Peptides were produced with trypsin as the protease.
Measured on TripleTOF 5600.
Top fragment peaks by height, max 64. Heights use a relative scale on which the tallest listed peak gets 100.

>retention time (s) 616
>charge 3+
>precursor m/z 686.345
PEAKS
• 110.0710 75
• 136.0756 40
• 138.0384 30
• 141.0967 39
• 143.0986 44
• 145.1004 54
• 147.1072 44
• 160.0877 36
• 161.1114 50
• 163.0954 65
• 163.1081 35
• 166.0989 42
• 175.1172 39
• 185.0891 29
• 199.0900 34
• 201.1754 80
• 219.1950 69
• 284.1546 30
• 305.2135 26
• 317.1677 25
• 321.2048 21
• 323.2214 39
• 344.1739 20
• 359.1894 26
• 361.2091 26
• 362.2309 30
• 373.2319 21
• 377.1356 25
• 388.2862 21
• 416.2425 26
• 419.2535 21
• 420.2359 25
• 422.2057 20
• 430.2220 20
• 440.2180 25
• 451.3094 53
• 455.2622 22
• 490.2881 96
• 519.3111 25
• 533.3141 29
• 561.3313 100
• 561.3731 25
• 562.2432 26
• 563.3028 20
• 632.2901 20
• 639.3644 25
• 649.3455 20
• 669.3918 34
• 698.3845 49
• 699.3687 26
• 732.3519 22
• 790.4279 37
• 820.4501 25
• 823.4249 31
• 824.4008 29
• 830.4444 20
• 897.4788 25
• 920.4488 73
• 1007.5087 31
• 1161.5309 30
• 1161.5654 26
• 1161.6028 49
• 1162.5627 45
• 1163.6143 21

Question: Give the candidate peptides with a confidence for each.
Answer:
1) (itraq8)-GQAHPTPGSPPYFGPSR [99%]

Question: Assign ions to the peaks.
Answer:
| m/z | ion |
|---|---|
| 110.0710 | imm H |
| 136.0756 | imm Y |
| 175.1172 | y1 |
| 305.2135 | cleaved tag |
| 362.2309 | b1 |
| 490.2881 | b2 |
| 561.3313 | b3 |
| 563.3028 | y5 |
| 698.3845 | b4 |
| 823.4249 | y7 |
| 920.4488 | y8 |
| 1007.5087 | y9 |
| 1161.5654 | y11 |

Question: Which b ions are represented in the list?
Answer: b1, b2, b3 and b4.

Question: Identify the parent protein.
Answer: fumarylacetoacetase (Ahy_B04g069550, A0A444ZCX7), residues 225 to 241 (shared; other genes: 1).